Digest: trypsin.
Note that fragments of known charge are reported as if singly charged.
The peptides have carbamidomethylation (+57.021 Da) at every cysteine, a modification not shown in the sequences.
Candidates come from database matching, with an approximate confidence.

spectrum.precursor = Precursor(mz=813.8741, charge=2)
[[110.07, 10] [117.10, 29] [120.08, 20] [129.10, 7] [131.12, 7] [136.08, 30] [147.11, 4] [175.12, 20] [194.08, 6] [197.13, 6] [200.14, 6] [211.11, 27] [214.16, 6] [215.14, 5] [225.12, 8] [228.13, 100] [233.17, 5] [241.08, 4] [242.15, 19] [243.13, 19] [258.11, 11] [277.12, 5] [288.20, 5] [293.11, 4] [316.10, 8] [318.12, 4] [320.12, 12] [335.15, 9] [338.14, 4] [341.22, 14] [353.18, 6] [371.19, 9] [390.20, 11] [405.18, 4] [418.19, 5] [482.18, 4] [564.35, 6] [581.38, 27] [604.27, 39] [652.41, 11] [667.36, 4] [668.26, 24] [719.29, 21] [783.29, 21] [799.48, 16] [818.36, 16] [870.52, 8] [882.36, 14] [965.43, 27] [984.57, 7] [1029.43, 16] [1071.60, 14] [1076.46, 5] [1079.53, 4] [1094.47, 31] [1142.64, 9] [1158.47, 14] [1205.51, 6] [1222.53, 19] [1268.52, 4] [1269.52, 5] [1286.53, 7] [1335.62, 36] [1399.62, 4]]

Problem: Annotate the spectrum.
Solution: y1 (175.12) | y2 (335.15) | y3 (482.18) | y4 (668.26) | y5 (783.29) | y6 (882.36) | y7 (1029.43) | y8 (1158.47) | y9 (1286.53) | y10 (1399.62) | b2 (228.13) | b3 (341.22) | y2-NH3 (318.12) | y3-CH4SO (418.19) | y4-CH4SO (604.27) | y5-CH4SO (719.29) | y6-CH4SO (818.36) | y7-CH4SO (965.43) | y8-CH4SO (1094.47) | y9-CH4SO (1222.53) | y9-H2O (1268.52) | y10-CH4SO (1335.62) | b2-NH3 (211.11) | a2 (200.14) | int. LQE-H2O (353.18) | int. LQE (371.19) | int. QEF (405.18) | Imm-F (120.08)

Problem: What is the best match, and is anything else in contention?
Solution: VQLQEFVDWM(+15.99)CR
How sure: 0.99
Other candidates: none in contention

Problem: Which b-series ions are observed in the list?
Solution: b2 and b3.